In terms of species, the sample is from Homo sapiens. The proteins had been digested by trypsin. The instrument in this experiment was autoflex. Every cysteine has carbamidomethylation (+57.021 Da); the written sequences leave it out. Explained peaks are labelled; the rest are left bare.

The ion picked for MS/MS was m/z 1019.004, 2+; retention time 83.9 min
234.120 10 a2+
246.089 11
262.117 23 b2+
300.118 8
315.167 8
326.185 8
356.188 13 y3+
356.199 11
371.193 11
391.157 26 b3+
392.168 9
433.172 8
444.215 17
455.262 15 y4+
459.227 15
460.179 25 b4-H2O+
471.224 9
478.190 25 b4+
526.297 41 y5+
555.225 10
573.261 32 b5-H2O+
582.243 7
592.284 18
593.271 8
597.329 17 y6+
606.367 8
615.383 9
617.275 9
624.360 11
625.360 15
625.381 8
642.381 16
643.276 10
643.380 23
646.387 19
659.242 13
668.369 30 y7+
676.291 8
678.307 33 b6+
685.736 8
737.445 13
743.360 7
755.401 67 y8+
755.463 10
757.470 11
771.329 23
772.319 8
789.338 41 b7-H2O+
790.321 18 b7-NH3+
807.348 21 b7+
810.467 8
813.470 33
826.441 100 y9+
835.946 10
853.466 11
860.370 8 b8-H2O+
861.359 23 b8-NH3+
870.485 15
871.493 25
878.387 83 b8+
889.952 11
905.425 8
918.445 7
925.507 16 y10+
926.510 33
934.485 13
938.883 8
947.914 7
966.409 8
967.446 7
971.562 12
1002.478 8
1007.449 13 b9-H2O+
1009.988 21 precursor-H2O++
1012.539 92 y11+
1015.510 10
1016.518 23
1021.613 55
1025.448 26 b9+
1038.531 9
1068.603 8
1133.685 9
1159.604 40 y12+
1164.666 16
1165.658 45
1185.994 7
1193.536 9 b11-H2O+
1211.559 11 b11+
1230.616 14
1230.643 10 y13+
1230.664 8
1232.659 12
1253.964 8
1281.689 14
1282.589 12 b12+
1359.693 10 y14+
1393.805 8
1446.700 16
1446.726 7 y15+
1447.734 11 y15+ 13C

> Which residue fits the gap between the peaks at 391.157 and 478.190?
The gap comes to 87.033. The residue that fits is serine (S), residue mass 87.032.

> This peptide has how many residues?
Its length is 20 residues.

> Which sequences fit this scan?
1. NFESLSEAFSVASAAAVLSH 99%

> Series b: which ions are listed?
b2, b3, b4, b6, b7, b8, b9, b11 and b12.

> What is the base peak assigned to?
What appears at m/z 826.441 is y9+, namely the last 9 residues (ASAAAVLSH), charge 1+.

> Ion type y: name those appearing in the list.
y3, y4, y5, y6, y7, y8, y9, y10, y11, y12, y13, y14 and y15.